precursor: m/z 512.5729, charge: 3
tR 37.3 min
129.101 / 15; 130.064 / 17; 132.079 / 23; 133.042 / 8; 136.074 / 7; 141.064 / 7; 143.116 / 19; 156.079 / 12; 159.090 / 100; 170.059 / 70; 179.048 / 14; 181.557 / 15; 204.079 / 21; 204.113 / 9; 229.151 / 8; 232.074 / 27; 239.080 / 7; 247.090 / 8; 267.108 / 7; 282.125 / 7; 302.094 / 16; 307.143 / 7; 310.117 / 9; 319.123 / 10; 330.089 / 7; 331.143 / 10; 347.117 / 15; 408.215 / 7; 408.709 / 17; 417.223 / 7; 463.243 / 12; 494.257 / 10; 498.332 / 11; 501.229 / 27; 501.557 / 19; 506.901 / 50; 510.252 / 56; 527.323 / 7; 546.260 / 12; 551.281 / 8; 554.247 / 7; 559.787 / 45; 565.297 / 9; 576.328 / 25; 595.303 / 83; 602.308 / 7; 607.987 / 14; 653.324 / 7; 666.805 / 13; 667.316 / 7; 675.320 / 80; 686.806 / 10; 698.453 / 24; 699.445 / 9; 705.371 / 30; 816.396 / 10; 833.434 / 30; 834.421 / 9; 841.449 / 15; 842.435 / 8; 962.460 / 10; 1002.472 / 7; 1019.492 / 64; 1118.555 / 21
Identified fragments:
133.042: imm. C(cam)
159.090: imm. W
179.048: y1
204.079: int C(cam)A-CO
232.074: int C(cam)A
307.143: y2
319.123: a2
331.143: int C(cam)AV
347.117: b2
408.215: y6-H2O++
408.709: y6-NH3++
417.223: y6++
463.243: y3
506.901: prec-NH3+++
510.252: y8++
551.281: y9-NH3++
559.787: y9++
576.328: y4
595.303: y10++
666.805: y11-NH3++
675.320: y11++
705.371: y5
816.396: y6-NH3
833.434: y6
962.460: y7
1002.472: y8-NH3
1019.492: y8
1118.555: y9
ID: WC(cam)AVGEQELRKC(cam) (high)
Mods: carbamidomethylation on C2 and carbamidomethylation on C12
Molecular formula: C64H102N20O20S2
Matched intensity: 62%
Backbone bonds with an ion: 11 of 11
From protein: Lactotransferrin (LTF, P02788)
Location: 366-377
Protein's organism: Homo sapiens
Neutral mass: 1534.697 Da

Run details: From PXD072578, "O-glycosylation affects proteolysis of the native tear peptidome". Sample source (organism): Homo sapiens. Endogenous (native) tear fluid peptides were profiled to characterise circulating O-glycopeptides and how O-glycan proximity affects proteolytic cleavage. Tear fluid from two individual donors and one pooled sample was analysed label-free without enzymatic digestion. No enzymatic digestion preceded the measurement of these peptides. Acquired on Orbitrap Eclipse with HCD.